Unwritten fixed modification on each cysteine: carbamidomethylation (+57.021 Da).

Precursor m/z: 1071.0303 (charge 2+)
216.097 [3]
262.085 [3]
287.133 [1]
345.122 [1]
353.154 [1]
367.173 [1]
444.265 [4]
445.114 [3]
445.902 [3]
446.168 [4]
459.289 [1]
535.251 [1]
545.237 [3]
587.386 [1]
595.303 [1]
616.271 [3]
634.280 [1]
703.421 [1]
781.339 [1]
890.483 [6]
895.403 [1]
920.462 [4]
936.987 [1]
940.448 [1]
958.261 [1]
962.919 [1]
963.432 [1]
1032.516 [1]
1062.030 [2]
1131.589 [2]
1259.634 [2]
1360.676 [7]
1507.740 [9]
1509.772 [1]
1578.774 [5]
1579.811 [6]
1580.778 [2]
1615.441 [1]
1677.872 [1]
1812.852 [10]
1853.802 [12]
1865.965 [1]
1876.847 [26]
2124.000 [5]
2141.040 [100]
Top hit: TCTTVAFTQVNSEDKGALAK (probable, 90%)
Modified residues: only the fixed ones
Molecular formula: C90H149N25O33S
Error: -0.5 ppm
Bond coverage: 10 of 19
Observed mass: 2140.046 Da
Annotation: b2 = 262.085 | b3-H2O = 345.122 | b4-H2O = 446.168 | y5 = 459.289 | b5-H2O = 545.237 | y6 = 587.386 | b6-H2O = 616.271 | b6 = 634.280 | b7 = 781.339 | y10 = 1032.516 | p-H2O++ = 1062.030 | y11 = 1131.589 | y12 = 1259.634 | y13 = 1360.676 | y14 = 1507.740 | y15 = 1578.774 | y16 = 1677.872 | p = 2141.040

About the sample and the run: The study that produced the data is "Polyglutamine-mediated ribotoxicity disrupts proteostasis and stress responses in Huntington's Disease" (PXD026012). Species in the dataset: Homo sapiens and Mus musculus. Experimental condition: method: HCD, Orbitrap MS/MS peak list (MaxQuant). Enzymatic digestion was performed using trypsin. These are deconvoluted peaks, so an ion of higher charge, the precursor included, can appear at its 1+ m/z.